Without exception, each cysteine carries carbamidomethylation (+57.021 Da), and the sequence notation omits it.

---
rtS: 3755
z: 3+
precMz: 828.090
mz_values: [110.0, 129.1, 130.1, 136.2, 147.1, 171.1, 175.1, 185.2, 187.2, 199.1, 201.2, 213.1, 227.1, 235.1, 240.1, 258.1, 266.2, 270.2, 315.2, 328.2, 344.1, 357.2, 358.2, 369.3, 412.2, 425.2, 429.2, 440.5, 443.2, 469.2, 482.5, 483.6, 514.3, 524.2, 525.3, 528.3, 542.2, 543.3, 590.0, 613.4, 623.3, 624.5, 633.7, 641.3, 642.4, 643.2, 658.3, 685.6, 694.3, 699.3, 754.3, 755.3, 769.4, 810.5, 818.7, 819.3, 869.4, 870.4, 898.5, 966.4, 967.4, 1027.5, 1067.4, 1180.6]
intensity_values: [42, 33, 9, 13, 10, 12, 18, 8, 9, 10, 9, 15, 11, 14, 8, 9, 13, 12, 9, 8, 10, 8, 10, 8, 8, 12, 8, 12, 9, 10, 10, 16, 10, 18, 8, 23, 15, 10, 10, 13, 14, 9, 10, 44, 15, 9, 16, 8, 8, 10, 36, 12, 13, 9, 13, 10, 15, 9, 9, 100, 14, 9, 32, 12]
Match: RLEEIKEESSTLTPDMVVYSR
Estimated confidence: 99%
Mods: none; Calculated mass: 2481.2421 Da; Backbone bonds with an ion: 14 of 20; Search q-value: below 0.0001; Protein's organism: Salmonella phage; Neutral mass: 2481.248 Da
Peak annotations:
* 129.1 = a1
* 175.1 = y1
* 213.1 = y3^2+
* 270.2 = b2
* 425.2 = y3
* 514.3 = b8^2+
* 524.2 = y4
* 525.3 = y4 isotope
* 528.3 = b4
* 613.4 = a5
* 623.3 = y5
* 641.3 = b5 or y11^2+
* 754.3 = y6
* 755.3 = y6 isotope
* 769.4 = b6
* 869.4 = y7
* 870.4 = y7 isotope
* 898.5 = b7
* 966.4 = y8
* 967.4 = y8 isotope
* 1027.5 = b8
* 1067.4 = y9
* 1180.6 = y10

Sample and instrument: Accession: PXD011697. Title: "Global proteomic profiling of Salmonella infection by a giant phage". Material from Salmonella phage SPN3US was analysed. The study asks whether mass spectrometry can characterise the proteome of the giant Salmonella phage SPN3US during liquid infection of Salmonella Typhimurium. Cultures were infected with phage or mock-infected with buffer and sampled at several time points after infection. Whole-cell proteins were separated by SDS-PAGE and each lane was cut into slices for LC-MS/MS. The sample: material: cells; medium: M9CA medium with glucose. Cleaved with trypsin. Data were collected on Orbitrap Fusion Lumos. The fragment scans are low resolution (about ±0.5 m/z).